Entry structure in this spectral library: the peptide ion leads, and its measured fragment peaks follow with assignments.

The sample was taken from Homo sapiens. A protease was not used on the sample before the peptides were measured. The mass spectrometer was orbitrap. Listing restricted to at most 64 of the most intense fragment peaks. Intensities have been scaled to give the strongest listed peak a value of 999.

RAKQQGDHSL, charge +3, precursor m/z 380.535
84.045 61 imm. Q-NH3
84.081 126 imm. K-NH3
86.097 138 imm. L/I
101.071 44 imm. Q
110.072 100 imm. H
115.086 20
129.102 50
132.102 43 y1
136.075 11
166.052 13
173.128 23
201.123 11 y2-H2O
219.134 53 y2
219.245 22
226.118 30
228.145 29 b2
239.973 12
242.652 18 b4^2+
245.172 25
251.166 11
284.000 110
302.010 44
310.113 10 int. GDH
322.677 27
323.169 43
327.506 12
338.181 11 y3-H2O
342.840 24
356.194 12 y3
356.239 56 b3
362.688 24
362.822 999
368.858 13
372.212 65
372.702 56
374.530 35 parent-H2O^3+
392.706 44 b7^2+
398.837 27
438.726 45
447.239 106
452.229 11 b8-H2O^2+
466.238 27
467.268 16 b4-NH3
484.297 11 b4
495.741 13 b9-H2O^2+
510.227 16 y5-H2O
513.755 36
528.240 16 y5
534.299 76
537.277 35
639.276 13 y6-NH3
645.331 32
662.359 71
767.369 33 b7-NH3
784.396 27 b7
791.141 11
893.469 156 a8
904.443 55 b8-NH3
921.464 269 b8
990.467 21
992.507 16
1008.494 110 b9
ID confidence: high

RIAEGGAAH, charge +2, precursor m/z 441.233
70.066 58
72.081 14
84.081 220
98.097 65
110.072 468 imm. H
112.087 19 imm. R-NH3
129.102 86
143.118 70
156.077 999 y1
157.108 22
183.150 16
197.128 13
209.103 38 y2-H2O
225.172 16
226.155 12
227.114 118 y2
378.799 25
394.794 43
396.808 41
412.197 22 y5
412.805 14
418.235 15
422.789 63
432.723 17 parent-NH3^2+
458.809 54
470.274 36 b4
527.295 11 b5
584.315 68 b6
610.331 28
627.356 170 a7
638.328 33 b7-NH3
655.353 243 b7
681.367 25
698.393 662 a8
709.362 36 b8-NH3
726.387 568 b8
744.399 19
863.436 48
880.582 454
881.459 916 parent
ID confidence: high

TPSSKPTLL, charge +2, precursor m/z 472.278
70.062 374
72.081 228
74.060 148 a1
84.045 77
84.081 94 imm. K-NH3
86.097 644 imm. L/I
120.081 80
129.102 245
132.102 289 y1
136.076 228
153.102 52
157.096 42 int. PS-CO
166.086 39
169.133 60
171.113 320 a2
181.097 128 b2-H2O
185.092 55 int. PS
197.128 63
199.107 260 b2
203.138 39
221.128 43
231.124 67
235.144 156
245.095 169
245.186 85 y2
263.137 53
266.150 44
293.680 46
294.181 192 int. PTL-H2O
312.191 49 int. PTL
333.202 52
358.177 156
366.212 41
373.181 78
383.726 60
384.224 113
400.216 73 int. PSSK
412.747 52 y8-H2O^2+
440.272 65
443.286 215 y4
455.262 72
463.270 39 parent-H2O^2+
501.266 54 b5
568.337 48
586.355 470
596.341 70
614.351 96
623.365 73
658.413 115 y6
681.353 49 b7-H2O
683.257 99
683.405 196
693.391 211
711.405 175
745.445 411 y7
748.433 71
784.450 156
794.430 115
806.470 61
809.500 93
812.439 69
842.489 999 y8
899.501 158
943.533 444
ID confidence: high